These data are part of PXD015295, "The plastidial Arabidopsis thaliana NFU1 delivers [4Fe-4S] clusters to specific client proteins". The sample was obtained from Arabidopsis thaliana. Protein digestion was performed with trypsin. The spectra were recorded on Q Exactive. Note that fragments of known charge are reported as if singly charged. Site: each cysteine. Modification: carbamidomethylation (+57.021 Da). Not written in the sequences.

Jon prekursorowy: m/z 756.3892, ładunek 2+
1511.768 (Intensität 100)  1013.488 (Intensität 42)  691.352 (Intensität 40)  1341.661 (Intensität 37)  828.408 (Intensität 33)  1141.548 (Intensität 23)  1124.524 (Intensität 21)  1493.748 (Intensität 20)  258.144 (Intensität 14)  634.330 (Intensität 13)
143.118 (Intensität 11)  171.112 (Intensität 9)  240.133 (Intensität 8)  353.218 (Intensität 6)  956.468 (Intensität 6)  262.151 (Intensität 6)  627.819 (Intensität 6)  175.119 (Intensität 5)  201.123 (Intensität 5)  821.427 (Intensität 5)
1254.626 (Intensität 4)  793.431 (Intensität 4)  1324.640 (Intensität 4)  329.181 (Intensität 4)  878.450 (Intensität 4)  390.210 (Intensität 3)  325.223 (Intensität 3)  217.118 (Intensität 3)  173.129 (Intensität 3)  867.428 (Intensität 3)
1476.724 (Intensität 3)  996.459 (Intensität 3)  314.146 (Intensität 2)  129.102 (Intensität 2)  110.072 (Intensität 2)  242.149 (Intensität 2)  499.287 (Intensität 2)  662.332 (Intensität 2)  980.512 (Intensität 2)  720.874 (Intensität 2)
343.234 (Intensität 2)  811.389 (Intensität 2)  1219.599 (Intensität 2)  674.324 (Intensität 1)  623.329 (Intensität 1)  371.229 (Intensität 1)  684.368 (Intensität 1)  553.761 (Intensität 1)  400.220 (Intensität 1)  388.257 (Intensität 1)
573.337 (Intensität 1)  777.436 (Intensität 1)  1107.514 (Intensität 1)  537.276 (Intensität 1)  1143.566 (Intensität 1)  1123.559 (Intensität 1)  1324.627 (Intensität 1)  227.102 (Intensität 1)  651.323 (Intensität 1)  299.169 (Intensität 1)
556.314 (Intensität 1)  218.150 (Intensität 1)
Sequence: AVSLQGQHGPFQSR 0.99
Modifications: none
Chemical formula: C65H102N22O20
Mass error: -0.1 ppm
Explained intensity: 89%
Bonds covered: 13 of 13
Stretches of unproven order: none
Ions assigned: [(175.119, "y1"), (262.151, "y2"), (390.210, "y3"), (537.276, "y4"), (634.330, "y5"), (691.352, "y6"), (828.408, "y7"), (956.468, "y8"), (1013.488, "y9"), (1141.548, "y10"), (1254.626, "y11"), (627.819, "y11++"), (1341.661, "y12"), (720.874, "y13++"), (171.112, "b2"), (258.144, "b3"), (371.229, "b4"), (499.287, "b5"), (556.314, "b6"), (684.368, "b7"), (821.427, "b8"), (878.450, "b9"), (674.324, "y6-NH3"), (811.389, "y7-NH3"), (996.459, "y9-NH3"), (1124.524, "y10-NH3"), (1324.640, "y12-NH3"), (662.332, "y12-H2O++"), (240.133, "b3-H2O"), (353.218, "b4-H2O"), (143.118, "a2"), (343.234, "a4"), (793.431, "a8"), (1511.768, "p"), (173.129, "internal-SL-CO"), (201.123, "internal-SL"), (242.149, "internal-LQ"), (299.169, "internal-LQG"), (314.146, "internal-QGQ"), (329.181, "internal-SLQ"), (110.072, "H immonium")]